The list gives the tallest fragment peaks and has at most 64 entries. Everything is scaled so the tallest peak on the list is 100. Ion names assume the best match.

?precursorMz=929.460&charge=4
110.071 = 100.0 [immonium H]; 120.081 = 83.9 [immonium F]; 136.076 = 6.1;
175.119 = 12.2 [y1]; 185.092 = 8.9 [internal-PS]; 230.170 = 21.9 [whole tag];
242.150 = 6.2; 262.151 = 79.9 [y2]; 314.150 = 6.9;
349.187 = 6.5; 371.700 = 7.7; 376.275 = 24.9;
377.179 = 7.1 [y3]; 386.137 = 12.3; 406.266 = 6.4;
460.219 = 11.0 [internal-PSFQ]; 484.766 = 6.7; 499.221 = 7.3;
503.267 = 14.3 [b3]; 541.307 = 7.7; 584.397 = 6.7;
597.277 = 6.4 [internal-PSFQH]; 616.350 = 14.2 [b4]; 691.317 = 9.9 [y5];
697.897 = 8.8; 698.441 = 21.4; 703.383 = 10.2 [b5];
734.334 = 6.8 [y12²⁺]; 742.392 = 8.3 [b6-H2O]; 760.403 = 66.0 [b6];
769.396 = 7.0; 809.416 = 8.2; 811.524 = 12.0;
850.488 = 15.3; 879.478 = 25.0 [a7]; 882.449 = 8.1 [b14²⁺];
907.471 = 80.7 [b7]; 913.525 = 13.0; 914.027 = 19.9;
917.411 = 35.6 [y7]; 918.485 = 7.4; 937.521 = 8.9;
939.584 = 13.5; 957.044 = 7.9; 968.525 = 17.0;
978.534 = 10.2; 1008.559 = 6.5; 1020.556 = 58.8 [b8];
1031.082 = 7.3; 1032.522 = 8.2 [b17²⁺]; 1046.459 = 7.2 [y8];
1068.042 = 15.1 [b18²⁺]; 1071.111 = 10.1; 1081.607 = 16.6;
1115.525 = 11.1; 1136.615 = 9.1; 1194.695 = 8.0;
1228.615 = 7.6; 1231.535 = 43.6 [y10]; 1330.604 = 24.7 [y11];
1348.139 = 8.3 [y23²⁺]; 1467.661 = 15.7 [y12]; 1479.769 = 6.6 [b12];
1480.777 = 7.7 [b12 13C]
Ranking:
#1 [TMT6plex]-DASLSGFLPSFQHFATQAIHVGQEPEQWN[Deamidated]SR: 0.99
Calculated monoisotopic mass: 3713.8066 Da
Matched intensity: 70%
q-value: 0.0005
Neutral mass: 3713.811 Da

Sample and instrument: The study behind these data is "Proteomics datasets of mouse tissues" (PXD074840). The biological source of the sample is Mus musculus. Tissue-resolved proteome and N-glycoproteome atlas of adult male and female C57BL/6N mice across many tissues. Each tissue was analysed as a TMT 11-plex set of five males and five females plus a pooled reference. Recorded for this sample: strain: C57BL/6N; sex: male and female mixed in TMT set. The digest was prepared with trypsin. Fragment spectra were generated by HCD and measured on Orbitrap Exploris 240.